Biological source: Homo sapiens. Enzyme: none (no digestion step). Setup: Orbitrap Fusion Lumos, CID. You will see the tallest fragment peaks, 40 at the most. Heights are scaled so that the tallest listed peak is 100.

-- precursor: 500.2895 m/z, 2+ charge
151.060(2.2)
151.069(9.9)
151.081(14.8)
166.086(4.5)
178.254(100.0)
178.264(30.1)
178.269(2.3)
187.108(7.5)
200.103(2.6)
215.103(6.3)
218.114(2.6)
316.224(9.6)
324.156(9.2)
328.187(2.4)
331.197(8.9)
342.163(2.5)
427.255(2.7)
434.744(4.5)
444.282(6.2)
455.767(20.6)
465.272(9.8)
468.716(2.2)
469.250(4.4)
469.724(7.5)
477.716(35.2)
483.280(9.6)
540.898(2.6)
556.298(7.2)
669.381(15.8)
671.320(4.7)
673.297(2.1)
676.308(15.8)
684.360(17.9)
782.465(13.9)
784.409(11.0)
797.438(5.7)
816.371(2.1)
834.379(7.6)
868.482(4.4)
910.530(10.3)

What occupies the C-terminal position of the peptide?
Alanine [A].

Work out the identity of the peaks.
218.114: y2+ +QA; 331.197: y3+ +L; 444.282: y4+ +L; 427.255: b4+; 556.298: b5+ +E; 669.381: b6+ +L; 782.465: b7+ +L; 910.530: b8+ +Q; 200.103: y2-H2O+; 684.360: y6-H2O+; 797.438: y7-H2O+

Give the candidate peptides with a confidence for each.
ALIEELLQA
How sure: 0.90
Other contenders: VEVVEIIQA (confidence 0.10)
The evidence is split between these peptides.